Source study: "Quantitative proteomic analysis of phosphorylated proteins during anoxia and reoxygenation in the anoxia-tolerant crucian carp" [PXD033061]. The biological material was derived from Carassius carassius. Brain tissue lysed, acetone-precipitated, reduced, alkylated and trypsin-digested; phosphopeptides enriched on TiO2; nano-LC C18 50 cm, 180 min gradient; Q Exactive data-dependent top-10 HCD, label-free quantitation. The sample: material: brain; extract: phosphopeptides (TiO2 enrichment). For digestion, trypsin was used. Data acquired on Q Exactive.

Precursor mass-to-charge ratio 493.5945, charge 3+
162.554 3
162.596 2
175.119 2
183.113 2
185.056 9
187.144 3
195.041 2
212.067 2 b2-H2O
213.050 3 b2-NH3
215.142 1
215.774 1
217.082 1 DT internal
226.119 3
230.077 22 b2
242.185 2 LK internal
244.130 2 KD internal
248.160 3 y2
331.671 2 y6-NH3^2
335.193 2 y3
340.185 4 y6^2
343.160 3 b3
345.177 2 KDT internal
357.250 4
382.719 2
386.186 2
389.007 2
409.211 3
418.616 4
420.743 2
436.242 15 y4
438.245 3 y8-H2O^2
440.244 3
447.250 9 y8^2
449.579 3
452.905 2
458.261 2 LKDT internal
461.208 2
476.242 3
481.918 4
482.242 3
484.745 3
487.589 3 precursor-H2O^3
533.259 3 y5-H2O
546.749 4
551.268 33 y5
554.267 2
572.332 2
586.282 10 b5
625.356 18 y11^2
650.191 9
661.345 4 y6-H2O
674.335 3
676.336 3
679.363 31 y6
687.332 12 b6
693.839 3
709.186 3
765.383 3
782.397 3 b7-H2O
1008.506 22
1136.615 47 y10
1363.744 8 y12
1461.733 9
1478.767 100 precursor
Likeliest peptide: DNLKDTIKDTSTK 0.99
Modifications: none | Elemental formula: C61H107N17O25 | Calculated monoisotopic mass: 1477.7624 Da | Mass error: -0.5 ppm | Backbone bonds with an ion: 10 of 12 | Neutral mass: 1477.762 Da